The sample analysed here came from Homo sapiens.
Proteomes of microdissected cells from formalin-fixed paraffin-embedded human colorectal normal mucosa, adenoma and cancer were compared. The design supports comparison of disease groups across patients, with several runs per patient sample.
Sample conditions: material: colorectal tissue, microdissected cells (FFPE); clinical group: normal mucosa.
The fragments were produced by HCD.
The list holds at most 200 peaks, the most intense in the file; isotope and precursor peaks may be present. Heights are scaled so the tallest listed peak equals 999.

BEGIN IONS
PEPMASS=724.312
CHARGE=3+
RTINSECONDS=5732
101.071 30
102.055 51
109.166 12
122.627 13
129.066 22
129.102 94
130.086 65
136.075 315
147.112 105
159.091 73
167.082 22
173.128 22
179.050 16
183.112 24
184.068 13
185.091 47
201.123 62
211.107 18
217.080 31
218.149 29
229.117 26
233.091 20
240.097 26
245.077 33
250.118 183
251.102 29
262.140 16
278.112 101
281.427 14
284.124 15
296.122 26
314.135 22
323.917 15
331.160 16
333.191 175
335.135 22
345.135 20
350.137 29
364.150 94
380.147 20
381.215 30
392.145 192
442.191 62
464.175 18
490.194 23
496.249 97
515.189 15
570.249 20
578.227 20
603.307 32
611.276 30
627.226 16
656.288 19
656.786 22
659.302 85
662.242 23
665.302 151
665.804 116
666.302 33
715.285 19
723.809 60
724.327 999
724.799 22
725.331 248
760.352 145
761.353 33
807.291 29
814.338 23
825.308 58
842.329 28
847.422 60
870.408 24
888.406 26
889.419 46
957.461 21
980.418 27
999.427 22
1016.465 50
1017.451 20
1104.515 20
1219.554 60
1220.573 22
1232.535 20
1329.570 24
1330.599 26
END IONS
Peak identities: 147.112: y1 | 218.149: y2 | 381.215: y3 | 659.302: y5 | 760.352: y6 | 888.406: y7 | 1016.465: y8 | 1232.535: y10 | 1329.570: y11 | 665.302: y11(2+) | 278.112: b2 | 335.135: b3 | 464.175: b4 | 842.329: b8 | 129.102: y1-18 | 130.086: y1-17 | 201.123: y2-17 | 870.408: y7-18 | 999.427: y8-17 | 656.288: y11-18(2+) | 656.786: y11-17(2+) | 825.308: b8-17 | 250.118: a2 | 814.338: a8 | 129.066: int(GA) | 167.082: int(PS-18) | 185.091: int(PS) | 217.080: int(SE) | 233.091: int(YS-18) | 251.102: int(YS) | 296.122: int(PSE-18) | 314.135: int(PSE) | 380.147: int(EYS) | 442.191: int(PSEQ) | 570.249: int(PSEQQ) | 101.071: immonium Q | 102.055: immonium E | 136.075: immonium Y | 665.804: y11(2+) isotope | 666.302: y11(2+) 2nd isotope | 761.353: y6 isotope
Putative peptide: NYGEYSGAPSEQQTYDYAK [99%]
PTMs: none
Formula: C95H131N23O36
Monoisotopic mass: 2169.9127 Da
Bonds covered: 12 of 18
Stretches of unproven order: N1-Y2, Y5-A8, S10-E11, Y15-D16